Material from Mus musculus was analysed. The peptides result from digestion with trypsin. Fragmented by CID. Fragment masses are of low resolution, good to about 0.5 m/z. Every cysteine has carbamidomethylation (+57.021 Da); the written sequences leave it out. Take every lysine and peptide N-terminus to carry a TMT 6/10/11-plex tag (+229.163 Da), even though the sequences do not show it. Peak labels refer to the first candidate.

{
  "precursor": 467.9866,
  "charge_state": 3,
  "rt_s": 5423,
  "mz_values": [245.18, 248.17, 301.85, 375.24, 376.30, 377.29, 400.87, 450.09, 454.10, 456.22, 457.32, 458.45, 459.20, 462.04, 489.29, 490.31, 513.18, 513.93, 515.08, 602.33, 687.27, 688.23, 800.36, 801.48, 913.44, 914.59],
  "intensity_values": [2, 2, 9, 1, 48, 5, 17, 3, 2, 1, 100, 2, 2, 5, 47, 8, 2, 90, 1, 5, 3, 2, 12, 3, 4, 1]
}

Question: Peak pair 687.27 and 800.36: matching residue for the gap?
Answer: A gap of 113.09 fits leucine or isoleucine (L/I), residue mass 113.08.

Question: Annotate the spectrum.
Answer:
y1+ +K: 376.30
y2+ +I: 489.29
y3+ +L: 602.33
y3++: 301.85
b5+: 687.27
b6+ +L: 800.36
b6++: 400.87
b7+ +L: 913.44
b7++: 457.32
b8++ +I: 513.93
precursor-H2O+++: 462.04
y1+ iso1: 377.29
y2+ iso1: 490.31
b6+ iso1: 801.48
b7+ iso1: 914.59

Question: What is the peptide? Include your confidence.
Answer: SLLSGLLIK [98%]